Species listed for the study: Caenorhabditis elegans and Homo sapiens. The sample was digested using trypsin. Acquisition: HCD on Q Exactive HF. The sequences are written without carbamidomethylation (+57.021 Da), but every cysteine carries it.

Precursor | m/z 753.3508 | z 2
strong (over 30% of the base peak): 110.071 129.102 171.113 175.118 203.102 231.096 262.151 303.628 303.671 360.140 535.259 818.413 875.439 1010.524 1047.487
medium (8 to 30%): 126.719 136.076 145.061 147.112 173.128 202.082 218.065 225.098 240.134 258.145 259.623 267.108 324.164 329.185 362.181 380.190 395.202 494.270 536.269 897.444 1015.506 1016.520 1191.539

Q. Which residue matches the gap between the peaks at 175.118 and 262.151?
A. Observed 87.033, residue mass 87.032, matched to serine (S).

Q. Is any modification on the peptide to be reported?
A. None to report.

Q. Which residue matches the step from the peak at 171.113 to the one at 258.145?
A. Gap: 87.032 | Match: serine (S) | Residue mass: 87.032

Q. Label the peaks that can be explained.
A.
175.118 y1 +R
262.151 y2 +S
535.259 y4 +SW
818.413 y7 +PSV
875.439 y8 +G
1047.487 y10 +GD
1191.539 y12 +GS
171.113 b2 +LG
258.145 b3 +S
240.134 b3-H2O
202.082 internal GSG

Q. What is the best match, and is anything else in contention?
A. LGSGGSGDGPSVSWSR
Assignment confidence: 99%
Another precursor seems to contribute: GISHVIVDEIHER, 2+, precursor 752.40. Ions: b4 395.202, b5 494.270, y7 897.444, y8 1010.524